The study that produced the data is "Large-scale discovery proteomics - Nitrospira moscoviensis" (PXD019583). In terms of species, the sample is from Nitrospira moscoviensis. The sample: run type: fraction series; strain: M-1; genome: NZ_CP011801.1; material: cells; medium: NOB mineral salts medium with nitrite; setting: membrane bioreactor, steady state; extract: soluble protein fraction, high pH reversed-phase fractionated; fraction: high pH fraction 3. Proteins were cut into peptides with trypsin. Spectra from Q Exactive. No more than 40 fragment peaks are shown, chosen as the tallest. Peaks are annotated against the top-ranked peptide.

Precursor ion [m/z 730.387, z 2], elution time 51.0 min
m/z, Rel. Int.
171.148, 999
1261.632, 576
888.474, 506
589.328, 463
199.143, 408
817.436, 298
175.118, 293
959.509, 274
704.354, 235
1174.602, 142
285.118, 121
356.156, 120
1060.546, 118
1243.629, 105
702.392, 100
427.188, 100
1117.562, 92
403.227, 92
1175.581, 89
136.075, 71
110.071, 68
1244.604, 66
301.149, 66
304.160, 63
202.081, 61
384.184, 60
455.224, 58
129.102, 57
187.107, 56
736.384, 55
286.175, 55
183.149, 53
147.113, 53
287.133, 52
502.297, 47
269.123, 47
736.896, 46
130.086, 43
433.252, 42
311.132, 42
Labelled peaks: 175.118 (y1 +R), 304.160 (y2 +E), 403.227 (y3 +V), 502.297 (y4 +V), 589.328 (y5 +S), 704.354 (y6 +D), 817.436 (y7 +L), 888.474 (y8 +A), 959.509 (y9 +A), 1174.602 (y12 +GGT), 1261.632 (y13 +S), 199.143 (b2 +VV), 286.175 (b3 +S), 287.133 (y2-NH3), 1243.629 (y13-H2O), 1244.604 (y13-NH3), 171.148 (a2), 187.107 (int(VS)), 202.081 (int(SGG)), 301.149 (int(VSGG))
Top hit: VVSGGTAALDSVVER
Assignment confidence: 0.99
Chemical formula: C61H106N18O23
Monoisotopic mass: 1458.7678 Da
Share of listed intensity explained: 77%
Bond coverage: 11 of 14
Neutral mass: 1458.759 Da
Cleavage: one end was not made by the enzyme
Order not shown by the fragments: G4-T6